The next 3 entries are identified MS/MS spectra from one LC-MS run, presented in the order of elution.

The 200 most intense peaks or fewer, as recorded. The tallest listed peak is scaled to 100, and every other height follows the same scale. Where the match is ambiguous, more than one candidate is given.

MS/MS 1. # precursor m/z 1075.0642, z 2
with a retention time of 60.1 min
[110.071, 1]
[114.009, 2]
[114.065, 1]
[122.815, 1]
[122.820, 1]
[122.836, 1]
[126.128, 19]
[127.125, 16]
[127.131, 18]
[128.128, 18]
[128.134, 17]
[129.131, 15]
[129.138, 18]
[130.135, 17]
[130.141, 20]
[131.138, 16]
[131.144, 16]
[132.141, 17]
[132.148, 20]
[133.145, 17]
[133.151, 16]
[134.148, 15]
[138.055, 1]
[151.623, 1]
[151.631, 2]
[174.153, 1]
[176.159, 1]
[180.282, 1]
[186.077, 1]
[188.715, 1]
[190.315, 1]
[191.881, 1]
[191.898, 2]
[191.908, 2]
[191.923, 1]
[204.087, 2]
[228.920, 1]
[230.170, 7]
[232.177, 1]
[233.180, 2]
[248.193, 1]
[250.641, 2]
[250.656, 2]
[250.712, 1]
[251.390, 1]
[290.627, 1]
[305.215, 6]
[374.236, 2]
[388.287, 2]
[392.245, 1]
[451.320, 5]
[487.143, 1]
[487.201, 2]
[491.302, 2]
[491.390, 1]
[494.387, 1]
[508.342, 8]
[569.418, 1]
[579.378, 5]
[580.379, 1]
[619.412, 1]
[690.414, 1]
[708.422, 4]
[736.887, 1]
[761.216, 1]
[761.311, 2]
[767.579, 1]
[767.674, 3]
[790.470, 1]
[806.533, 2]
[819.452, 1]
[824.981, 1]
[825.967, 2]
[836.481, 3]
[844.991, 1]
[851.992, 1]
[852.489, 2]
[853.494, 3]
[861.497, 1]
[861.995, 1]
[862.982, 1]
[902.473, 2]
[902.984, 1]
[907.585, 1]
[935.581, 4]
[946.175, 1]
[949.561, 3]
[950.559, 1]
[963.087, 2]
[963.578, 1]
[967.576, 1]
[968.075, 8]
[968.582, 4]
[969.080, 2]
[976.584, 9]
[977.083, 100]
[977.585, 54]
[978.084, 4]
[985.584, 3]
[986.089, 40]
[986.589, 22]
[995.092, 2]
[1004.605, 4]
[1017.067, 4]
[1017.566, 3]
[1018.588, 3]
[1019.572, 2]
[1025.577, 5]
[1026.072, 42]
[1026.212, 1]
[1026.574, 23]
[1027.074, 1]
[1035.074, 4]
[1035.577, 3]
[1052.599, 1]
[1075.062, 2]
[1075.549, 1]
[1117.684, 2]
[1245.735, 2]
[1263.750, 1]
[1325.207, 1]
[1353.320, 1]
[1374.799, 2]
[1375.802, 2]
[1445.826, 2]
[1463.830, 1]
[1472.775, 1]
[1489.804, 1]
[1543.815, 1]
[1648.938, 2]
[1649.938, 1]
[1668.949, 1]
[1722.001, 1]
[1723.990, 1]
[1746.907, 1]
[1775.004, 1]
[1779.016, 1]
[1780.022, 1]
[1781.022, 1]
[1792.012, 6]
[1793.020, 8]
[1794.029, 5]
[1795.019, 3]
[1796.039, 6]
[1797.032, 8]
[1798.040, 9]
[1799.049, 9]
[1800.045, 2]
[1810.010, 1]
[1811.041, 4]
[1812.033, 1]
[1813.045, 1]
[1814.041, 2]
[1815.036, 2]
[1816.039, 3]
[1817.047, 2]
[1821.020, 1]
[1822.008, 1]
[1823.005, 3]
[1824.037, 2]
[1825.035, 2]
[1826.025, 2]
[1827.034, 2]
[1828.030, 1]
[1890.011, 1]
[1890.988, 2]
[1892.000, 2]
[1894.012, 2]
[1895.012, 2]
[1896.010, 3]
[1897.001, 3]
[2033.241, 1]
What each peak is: 451.320 = y1, 508.342 = y2, 579.378 = y3, 708.422 = y4, 836.481 = y5, 949.561 = y6, 690.414 = y4-18, 819.452 = y5-17, 1018.588 = y7-98, 790.470 = y9-98^2, 806.533 = b2-98, 935.581 = b3-98, 1472.775 = b7-98, 736.887 = b7-98^2, 1543.815 = b8-98, 1026.072 = parent-98^2, 1075.062 = parent^2, 305.215 = cleaved tag, 126.128 = tag reporter, 127.125 = tag reporter, 127.131 = tag reporter, 128.128 = tag reporter, 128.134 = tag reporter, 129.131 = tag reporter, 129.138 = tag reporter, 130.135 = tag reporter, 130.141 = tag reporter, 131.138 = tag reporter, 131.144 = tag reporter, 132.141 = tag reporter, 132.148 = tag reporter, 133.145 = tag reporter, 133.151 = tag reporter, 134.148 = tag reporter, 580.379 = y3+i, 950.559 = y6+i, 1026.574 = parent-98^2+i, 1027.074 = parent-98^2+2i
Candidate: [+304.2071]-S[+79.9663]K[+304.2071]ES[+79.9663]LQEAGK[+304.2071] (prob. 0.99)
Elemental formula: C68[13C]21H154N16[15N]6O33P2 | Cleavages seen: 6 of 9

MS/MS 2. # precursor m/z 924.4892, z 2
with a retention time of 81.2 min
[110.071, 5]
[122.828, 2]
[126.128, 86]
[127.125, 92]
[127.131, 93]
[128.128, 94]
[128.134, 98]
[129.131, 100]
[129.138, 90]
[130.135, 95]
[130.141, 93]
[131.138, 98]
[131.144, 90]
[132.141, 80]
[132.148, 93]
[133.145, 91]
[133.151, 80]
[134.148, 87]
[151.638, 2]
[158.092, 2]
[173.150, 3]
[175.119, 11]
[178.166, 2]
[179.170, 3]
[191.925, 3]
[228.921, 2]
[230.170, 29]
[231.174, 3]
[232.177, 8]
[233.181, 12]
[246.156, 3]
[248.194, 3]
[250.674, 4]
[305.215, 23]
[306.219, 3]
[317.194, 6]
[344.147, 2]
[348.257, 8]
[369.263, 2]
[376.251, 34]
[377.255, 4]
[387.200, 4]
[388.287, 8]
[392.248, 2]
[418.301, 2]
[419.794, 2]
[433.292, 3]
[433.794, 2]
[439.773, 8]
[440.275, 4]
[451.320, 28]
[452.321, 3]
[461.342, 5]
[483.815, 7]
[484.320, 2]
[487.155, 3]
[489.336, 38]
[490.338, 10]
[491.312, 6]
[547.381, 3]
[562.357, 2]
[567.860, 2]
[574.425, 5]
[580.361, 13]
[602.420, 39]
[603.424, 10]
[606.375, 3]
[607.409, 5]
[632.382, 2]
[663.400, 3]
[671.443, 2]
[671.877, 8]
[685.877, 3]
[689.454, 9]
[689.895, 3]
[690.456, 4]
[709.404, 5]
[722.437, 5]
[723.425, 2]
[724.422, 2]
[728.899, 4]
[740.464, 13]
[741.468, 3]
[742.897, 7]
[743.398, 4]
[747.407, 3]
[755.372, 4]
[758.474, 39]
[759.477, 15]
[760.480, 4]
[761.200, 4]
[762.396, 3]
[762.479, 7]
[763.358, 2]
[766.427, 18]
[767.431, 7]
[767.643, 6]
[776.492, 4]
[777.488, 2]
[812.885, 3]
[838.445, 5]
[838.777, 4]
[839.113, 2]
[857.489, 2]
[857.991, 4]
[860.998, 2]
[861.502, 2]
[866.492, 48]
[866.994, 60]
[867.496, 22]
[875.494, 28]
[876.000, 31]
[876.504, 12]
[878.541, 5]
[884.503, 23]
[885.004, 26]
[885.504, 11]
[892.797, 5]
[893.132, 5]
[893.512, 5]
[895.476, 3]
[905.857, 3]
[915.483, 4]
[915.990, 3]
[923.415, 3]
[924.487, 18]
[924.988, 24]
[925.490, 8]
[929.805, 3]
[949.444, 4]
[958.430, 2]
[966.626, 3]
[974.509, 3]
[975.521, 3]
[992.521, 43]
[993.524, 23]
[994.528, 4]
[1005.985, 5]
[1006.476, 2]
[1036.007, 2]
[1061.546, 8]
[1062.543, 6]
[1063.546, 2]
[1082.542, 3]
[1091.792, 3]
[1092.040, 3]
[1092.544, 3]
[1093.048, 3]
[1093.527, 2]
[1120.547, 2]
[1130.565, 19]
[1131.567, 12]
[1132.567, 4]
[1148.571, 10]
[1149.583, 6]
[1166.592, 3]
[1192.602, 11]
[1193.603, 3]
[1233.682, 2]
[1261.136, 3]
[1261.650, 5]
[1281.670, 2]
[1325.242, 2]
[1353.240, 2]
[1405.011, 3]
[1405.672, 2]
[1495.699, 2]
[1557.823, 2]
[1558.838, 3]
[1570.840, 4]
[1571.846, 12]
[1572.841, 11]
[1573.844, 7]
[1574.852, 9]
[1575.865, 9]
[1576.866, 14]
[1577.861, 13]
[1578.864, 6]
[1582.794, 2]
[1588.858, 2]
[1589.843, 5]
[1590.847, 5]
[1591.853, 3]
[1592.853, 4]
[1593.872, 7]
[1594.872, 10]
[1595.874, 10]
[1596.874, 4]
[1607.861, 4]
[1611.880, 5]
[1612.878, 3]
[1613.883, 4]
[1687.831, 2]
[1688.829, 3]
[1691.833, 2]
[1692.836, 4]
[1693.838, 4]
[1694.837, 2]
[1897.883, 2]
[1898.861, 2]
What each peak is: 451.320 = y1, 580.361 = y2, 709.404 = y3, 766.427 = y4, 895.476 = y5, 992.521 = y6, 376.251 = b1, 489.336 = b2, 602.420 = b3, 689.454 = b4, 1082.542 = b7, 562.357 = y2-18, 974.509 = y6-18, 1061.546 = y7-98, 1148.571 = y8-98, 1261.650 = y9-98, 671.443 = b4-18, 758.474 = b5-98, 838.445 = b5-18, 348.257 = a1, 461.342 = a2, 574.425 = a3, 875.494 = parent-98^2, 915.483 = parent-18^2, 924.487 = parent^2, 305.215 = cleaved tag, 126.128 = tag reporter, 127.125 = tag reporter, 127.131 = tag reporter, 128.128 = tag reporter, 128.134 = tag reporter, 129.131 = tag reporter, 129.138 = tag reporter, 130.135 = tag reporter, 130.141 = tag reporter, 131.138 = tag reporter, 131.144 = tag reporter, 132.141 = tag reporter, 132.148 = tag reporter, 133.145 = tag reporter, 133.151 = tag reporter, 134.148 = tag reporter, 306.219 = cleaved tag+i, 377.255 = b1+i, 452.321 = y1+i, 490.338 = b2+i, 603.424 = b3+i, 690.456 = b4+i, 759.477 = b5-98+i, 760.480 = b5-98+2i, 767.431 = y4+i, 876.000 = parent-98^2+i, 876.504 = parent-98^2+2i, 915.990 = parent-18^2+i, 924.988 = parent^2+i, 925.490 = parent^2+2i, 993.524 = y6+i, 994.528 = y6+2i, 1062.543 = y7-98+i, 1063.546 = y7-98+2i, 1149.583 = y8-98+i
Candidate: [+304.2071]-ALLSS[+79.9663]PEGEEK[+304.2071] (prob. 0.99)
Elemental formula: C65[13C]14H133N14[15N]4O29P | Cleavages seen: 10 of 10

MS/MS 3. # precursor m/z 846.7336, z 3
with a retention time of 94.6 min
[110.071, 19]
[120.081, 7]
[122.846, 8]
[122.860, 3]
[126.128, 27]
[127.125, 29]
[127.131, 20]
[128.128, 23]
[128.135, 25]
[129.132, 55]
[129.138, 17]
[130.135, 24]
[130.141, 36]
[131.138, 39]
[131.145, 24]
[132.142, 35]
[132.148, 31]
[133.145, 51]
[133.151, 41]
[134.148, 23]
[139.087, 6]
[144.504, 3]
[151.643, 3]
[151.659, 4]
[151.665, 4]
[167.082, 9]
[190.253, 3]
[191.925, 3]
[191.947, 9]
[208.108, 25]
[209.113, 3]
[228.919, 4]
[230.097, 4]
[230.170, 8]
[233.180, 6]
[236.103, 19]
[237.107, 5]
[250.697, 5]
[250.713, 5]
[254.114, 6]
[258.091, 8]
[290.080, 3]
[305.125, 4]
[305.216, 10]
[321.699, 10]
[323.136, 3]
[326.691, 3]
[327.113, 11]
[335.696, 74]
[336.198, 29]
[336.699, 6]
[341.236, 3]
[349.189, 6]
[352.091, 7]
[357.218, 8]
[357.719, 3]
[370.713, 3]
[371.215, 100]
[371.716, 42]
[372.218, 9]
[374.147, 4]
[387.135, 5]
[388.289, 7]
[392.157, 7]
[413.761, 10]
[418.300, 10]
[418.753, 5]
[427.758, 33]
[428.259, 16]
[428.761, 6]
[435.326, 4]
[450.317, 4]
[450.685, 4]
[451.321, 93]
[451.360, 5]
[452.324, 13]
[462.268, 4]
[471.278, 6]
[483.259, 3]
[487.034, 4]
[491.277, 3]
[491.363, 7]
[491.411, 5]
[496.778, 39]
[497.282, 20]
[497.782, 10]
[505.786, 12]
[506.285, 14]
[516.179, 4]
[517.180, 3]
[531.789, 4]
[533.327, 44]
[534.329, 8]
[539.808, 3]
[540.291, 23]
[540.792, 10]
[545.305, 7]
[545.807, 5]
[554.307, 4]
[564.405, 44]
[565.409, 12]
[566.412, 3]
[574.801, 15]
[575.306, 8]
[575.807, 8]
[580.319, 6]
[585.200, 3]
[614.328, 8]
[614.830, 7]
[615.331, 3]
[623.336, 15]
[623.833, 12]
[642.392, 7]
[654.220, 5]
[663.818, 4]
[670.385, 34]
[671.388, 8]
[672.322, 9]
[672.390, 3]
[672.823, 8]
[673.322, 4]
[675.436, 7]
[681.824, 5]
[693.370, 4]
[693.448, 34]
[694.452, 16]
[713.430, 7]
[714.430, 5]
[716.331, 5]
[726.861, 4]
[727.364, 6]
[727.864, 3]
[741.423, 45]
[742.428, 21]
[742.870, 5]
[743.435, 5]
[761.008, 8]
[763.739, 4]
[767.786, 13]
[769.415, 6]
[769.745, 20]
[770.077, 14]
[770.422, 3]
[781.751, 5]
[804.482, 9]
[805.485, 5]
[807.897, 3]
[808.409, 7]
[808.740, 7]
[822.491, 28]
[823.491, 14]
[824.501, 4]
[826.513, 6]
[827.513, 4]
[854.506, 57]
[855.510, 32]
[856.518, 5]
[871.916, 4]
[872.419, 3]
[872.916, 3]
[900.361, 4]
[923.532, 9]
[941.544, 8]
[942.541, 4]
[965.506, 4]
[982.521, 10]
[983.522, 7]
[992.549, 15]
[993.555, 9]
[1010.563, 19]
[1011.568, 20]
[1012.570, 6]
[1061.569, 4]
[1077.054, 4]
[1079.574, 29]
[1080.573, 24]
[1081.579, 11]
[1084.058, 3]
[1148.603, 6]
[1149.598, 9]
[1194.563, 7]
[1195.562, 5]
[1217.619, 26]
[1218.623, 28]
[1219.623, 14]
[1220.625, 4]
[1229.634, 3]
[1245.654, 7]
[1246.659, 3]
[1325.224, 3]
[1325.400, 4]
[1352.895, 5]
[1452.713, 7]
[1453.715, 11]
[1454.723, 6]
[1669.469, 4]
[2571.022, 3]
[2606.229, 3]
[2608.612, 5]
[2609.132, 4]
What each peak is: 451.321 = y1, 564.405 = y2, 693.448 = y3, 822.491 = y4, 982.521 = y5, 1079.574 = y6, 540.291 = y6^2, 418.300 = b1, 533.327 = b2, 670.385 = b3, 335.696 = b3^2, 741.423 = b4, 371.215 = b4^2, 854.506 = b5, 427.758 = b5^2, 941.544 = b6, 471.278 = b6^2, 675.436 = y3-18, 804.482 = y4-18, 1061.569 = y6-18, 1148.603 = y7-98, 574.801 = y7-98^2, 326.691 = b3-18^2, 418.753 = b5-18^2, 923.532 = b6-18, 462.268 = b6-18^2, 1010.563 = b7-98, 505.786 = b7-98^2, 554.307 = b8-98^2, 642.392 = a3, 713.430 = a4, 826.513 = a5, 230.097 = int PC[+57.0215]-28, 258.091 = int PC[+57.0215], 290.080 = int C[+57.0215]E, 352.091 = int SS[+79.9663]P, 387.135 = int PC[+57.0215]E, 516.179 = int PC[+57.0215]EE, 110.071 = imm. H, 305.216 = cleaved tag, 126.128 = tag reporter, 127.125 = tag reporter, 127.131 = tag reporter, 128.128 = tag reporter, 128.135 = tag reporter, 129.132 = tag reporter, 129.138 = tag reporter, 130.135 = tag reporter, 130.141 = tag reporter, 131.138 = tag reporter, 131.145 = tag reporter, 132.142 = tag reporter, 132.148 = tag reporter, 133.145 = tag reporter, 133.151 = tag reporter, 134.148 = tag reporter, 336.198 = b3^2+i, 336.699 = b3^2+2i, 371.716 = b4^2+i, 372.218 = b4^2+2i, 428.259 = b5^2+i, 428.761 = b5^2+2i, 452.324 = y1+i, 506.285 = b7-98^2+i, 534.329 = b2+i, 540.792 = y6^2+i, 565.409 = y2+i, 566.412 = y2+2i, 575.306 = y7-98^2+i, 575.807 = y7-98^2+2i, 671.388 = b3+i, 672.390 = b3+2i, 694.452 = y3+i, 714.430 = a4+i, 742.428 = b4+i, 743.435 = b4+2i, 805.485 = y4-18+i, 823.491 = y4+i, 824.501 = y4+2i, 827.513 = a5+i, 855.510 = b5+i, 856.518 = b5+2i, 942.541 = b6+i, 983.522 = y5+i, 1011.568 = b7-98+i, 1012.570 = b7-98+2i, 1080.573 = y6+i, 1081.579 = y6+2i
Candidate: [+304.2071]-LDHALSS[+79.9663]PSS[+79.9663]PC[+57.0215]EEIK[+304.2071] (prob. 0.90)
Elemental formula: C90[13C]14H172N22[15N]4O40P2S | Cleavages seen: 12 of 15

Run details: Species sampled: Mus musculus. Whole brains snap-frozen, trypsin-digested, fractionated by solid-phase extraction; phosphopeptides enriched by site-specific antibody immunoaffinity (protein A beads); LC-MS/MS on Orbitrap Fusion. Conditions of this sample: material: whole brain; time: postnatal day 21; extract: phosphopeptide immunoaffinity enrichment. For digestion, trypsin was used. Acquisition details: instrument Orbitrap Fusion, fragmentation HCD.